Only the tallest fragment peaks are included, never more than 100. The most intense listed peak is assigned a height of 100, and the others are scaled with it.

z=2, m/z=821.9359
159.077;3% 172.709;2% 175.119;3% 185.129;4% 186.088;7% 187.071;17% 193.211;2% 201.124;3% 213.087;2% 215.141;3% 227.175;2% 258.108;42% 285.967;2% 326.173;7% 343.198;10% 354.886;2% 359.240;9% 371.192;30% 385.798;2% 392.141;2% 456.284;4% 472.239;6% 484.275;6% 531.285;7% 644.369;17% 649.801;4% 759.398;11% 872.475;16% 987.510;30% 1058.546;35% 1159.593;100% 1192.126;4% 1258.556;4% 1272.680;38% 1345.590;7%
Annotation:
ion	m/z
y(1)	175.119
y(3)	359.240
y(5)	531.285
y(6)	644.369
y(7)	759.398
y(8)	872.475
y(9)	987.510
y(10)	1058.546
y(11)	1159.593
y(12)	1272.680
b(2)	187.071
b(3)	258.108
b(4)	371.192
b(5)	484.275
a(2)	159.077
a(4)	343.198
a(5)	456.284
internal AL	185.129
internal IT	215.141
internal LI	227.175
Rank 1: GEALITADLDLGDIAR [99%]
PTMs: none; Molecular formula: C70H119N19O26; Calculated monoisotopic mass: 1641.8574 Da; Bond coverage: 12 of 15; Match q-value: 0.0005; Measured neutral mass: 1641.857 Da; Residues the ladder does not order: G1-E2, G12-D13, I14-A15

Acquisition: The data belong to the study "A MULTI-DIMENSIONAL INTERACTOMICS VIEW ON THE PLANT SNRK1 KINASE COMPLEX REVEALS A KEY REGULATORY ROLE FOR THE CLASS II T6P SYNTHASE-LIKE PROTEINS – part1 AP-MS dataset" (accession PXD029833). Species of origin: Arabidopsis thaliana. Peptides were generated by digestion with trypsin.